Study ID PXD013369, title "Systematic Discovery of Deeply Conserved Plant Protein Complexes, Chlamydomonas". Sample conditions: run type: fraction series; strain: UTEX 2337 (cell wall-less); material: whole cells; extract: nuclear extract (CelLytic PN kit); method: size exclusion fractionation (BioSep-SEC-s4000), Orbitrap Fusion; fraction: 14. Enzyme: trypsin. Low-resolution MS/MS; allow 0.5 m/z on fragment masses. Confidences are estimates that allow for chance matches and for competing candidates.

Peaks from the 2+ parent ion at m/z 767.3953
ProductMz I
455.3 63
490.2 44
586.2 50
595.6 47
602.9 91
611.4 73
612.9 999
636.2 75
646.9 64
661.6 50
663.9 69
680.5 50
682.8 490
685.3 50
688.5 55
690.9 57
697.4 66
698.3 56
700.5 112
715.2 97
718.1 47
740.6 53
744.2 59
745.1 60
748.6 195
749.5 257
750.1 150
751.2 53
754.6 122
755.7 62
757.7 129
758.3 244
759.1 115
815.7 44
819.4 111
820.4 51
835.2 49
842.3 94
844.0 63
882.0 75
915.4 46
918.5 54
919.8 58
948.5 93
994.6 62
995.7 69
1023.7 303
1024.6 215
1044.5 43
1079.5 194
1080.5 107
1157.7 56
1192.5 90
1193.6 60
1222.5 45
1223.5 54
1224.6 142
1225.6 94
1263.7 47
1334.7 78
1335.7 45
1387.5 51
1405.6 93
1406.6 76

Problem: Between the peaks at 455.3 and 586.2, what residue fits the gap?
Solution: The distance between the peaks is 130.9, which fits the residue mass of methionine (M), 131.0.

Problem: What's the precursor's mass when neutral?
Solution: 1532.776 Da, found by subtracting 1.00728 from the m/z and multiplying the difference by 2.

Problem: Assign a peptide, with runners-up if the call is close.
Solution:
#1 KAAALMEAEELTEK (prob. 99%)

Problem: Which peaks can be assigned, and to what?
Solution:
455.3  b5
490.2  y4
586.2  b6
697.4  b7-H2O
758.3  prec-H2O^2
819.4  y7
820.4  y7 iso1
915.4  b9
948.5  y8
1044.5  b10
1079.5  y9
1080.5  y9 iso1
1157.7  b11
1192.5  y10
1193.6  y10 iso1
1263.7  y11
1334.7  y12
1335.7  y12 iso1
1405.6  y13
1406.6  y13 iso1